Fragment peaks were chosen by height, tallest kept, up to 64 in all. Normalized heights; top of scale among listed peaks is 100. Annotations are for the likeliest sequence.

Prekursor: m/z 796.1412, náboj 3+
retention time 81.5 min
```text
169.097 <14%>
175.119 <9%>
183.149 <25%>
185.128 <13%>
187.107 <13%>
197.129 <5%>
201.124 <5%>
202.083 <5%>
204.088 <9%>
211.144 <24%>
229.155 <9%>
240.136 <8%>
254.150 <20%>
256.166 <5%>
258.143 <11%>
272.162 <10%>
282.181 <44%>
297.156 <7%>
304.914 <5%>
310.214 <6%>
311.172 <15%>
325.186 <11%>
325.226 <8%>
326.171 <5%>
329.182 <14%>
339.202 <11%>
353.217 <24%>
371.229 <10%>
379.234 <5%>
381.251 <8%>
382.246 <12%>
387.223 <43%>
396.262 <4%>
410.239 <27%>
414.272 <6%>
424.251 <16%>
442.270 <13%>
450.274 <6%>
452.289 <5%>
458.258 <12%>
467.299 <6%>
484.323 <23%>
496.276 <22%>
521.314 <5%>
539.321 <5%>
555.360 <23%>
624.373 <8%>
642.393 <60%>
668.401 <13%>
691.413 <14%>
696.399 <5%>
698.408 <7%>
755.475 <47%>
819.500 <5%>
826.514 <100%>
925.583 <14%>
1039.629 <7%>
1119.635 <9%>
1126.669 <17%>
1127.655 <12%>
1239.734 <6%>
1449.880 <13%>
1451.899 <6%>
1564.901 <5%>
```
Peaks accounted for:
- 175.119: y1
- 484.323: y4
- 555.360: y5
- 642.393: y6
- 755.475: y7
- 826.514: y8
- 925.583: y9
- 1039.629: y10
- 1126.669: y11
- 1239.734: y12
- 1449.880: y14
- 1564.901: y15
- 185.128: b2
- 272.162: b3
- 371.229: b4
- 442.270: b5
- 539.321: b6
- 467.299: y4-NH3
- 624.373: y6-H2O
- 668.401: y13-NH3++
- 254.150: b3-H2O
- 353.217: b4-H2O
- 424.251: b5-H2O
- 521.314: b6-H2O
- 414.272: a5
- 169.097: int(AP)
- 183.149: int(PL-CO)
- 187.107: int(SV)
- 201.124: int(LS)
- 202.083: int(SN)
- 211.144: int(PL)
- 240.136: int(SVA-H2O)
- 258.143: int(SVA)
- 282.181: int(APL)
- 310.214: int(PIV)
- 326.171: int(DPL)
- 381.251: int(VAPL)
- 496.276: int(PLAVD)
Assignment: ALSVAPLAVDPLLSNVAISAPIVR (0.99)
Mods: none
Chemical formula: C109H188N28O31
Calculated monoisotopic mass: 2385.3995 Da
Mass error: +0.9 ppm
Explained intensity: 71%
Cleavages seen: 17 of 23
Observed mass: 2385.402 Da
Order not fixed by the main ion series: A1-L2, L7-V9, P11-L12, P21-V23

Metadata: The sample originates from Hermetia illucens. The study looks for antimicrobial peptides that black soldier fly larvae make when challenged with the sulfate-reducing bacterium Desulfovibrio vulgaris. Fifth-instar larvae injected with D. vulgaris were compared with untreated control larvae by peptidomics, and upregulated peptides were screened as antimicrobial candidates. Sample conditions: material: whole larvae; time: fifth-instar larvae, 24 h after challenge; treatment: untreated control; extract: 8 M urea lysate, ultrafiltration filtrate (peptides). Digestion protocol: none (no protease). Acquired on Q Exactive HF-X with HCD.